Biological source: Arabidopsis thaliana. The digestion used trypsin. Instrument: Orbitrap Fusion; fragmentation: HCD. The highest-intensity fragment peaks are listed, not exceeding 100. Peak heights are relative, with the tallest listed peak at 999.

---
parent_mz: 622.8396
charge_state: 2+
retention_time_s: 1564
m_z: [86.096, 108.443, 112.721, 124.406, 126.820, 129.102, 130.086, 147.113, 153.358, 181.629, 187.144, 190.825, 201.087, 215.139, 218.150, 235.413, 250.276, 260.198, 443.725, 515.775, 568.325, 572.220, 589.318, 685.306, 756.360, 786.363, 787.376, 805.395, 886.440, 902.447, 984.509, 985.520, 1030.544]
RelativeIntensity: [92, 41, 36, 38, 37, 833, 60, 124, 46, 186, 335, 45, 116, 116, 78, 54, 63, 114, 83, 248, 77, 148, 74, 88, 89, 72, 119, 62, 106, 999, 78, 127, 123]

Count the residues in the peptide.
Length: 11 residues.

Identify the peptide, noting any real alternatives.
TLKPTDEEIAK
Confidence in the match: almost certain
Alternative assignments: nothing close

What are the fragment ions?
86.10 [L/I immonium], 129.10 [y1-H2O+], 130.09 [y1-NH3+], 147.11 [y1+], 187.14 [a2+], 215.14 [b2+], 218.15 [y2+], 515.78 [y9++], 572.22 [internal PTDEE], 589.32 [y5+], 685.31 [internal PTDEEI], 805.40 [y7+], 902.45 [y8+], 1030.54 [y9+]